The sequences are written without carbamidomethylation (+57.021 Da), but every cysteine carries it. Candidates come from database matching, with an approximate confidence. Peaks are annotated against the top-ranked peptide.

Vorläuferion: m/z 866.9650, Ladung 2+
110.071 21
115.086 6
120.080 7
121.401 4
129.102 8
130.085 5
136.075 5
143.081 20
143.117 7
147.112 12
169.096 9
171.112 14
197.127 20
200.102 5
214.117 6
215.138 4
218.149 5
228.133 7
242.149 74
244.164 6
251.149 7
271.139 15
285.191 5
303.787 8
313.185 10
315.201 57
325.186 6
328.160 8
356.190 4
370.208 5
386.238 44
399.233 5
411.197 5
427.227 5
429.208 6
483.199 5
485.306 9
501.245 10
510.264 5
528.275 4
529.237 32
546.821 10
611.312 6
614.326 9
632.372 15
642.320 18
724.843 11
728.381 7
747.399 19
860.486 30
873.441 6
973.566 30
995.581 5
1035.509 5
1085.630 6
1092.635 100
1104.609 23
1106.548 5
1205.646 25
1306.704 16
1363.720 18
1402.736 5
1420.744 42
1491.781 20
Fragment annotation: y1 at 147.112, y2 at 218.149, y3 at 315.201, y4 at 386.238, y5 at 485.306, y6 at 632.372, y7 at 747.399, y8 at 860.486, y9 at 973.566, y10 at 1104.609, y11 at 1205.646, y12 at 1306.704, y13 at 1363.720, y14 at 1420.744, y15 at 1491.781, b2 at 143.081, b3 at 242.149, b4 at 313.185, b5 at 370.208, b6 at 427.227, b7 at 528.275, b10 at 873.441, y1-H2O at 129.102, y1-NH3 at 130.085, y14-H2O at 1402.736, b7-H2O at 510.264, b8-H2O at 611.312, a2 at 115.086, a4 at 285.191, a6 at 399.233, int AV-CO at 143.117, int AP at 169.096, int AV at 171.112, int VAG at 228.133, F immonium at 120.080
Candidates, best first:
1. AAVAGGTTMIIDFVAPAK [99%]
Theoretical neutral mass: 1731.9229 Da
Mass error: -4.3 ppm
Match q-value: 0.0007
Protein match: dihydropyrimidinase (LOC116307765, A0A6P8JAU8)
Protein positions: 89-106
Measured neutral mass: 1731.915 Da

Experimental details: The origin of the sample is Actinia fragacea. Recorded for this sample: extract: SDT buffer protein extract, trypsin digest. The digestion used trypsin. Instrument: Q Exactive HF, HCD.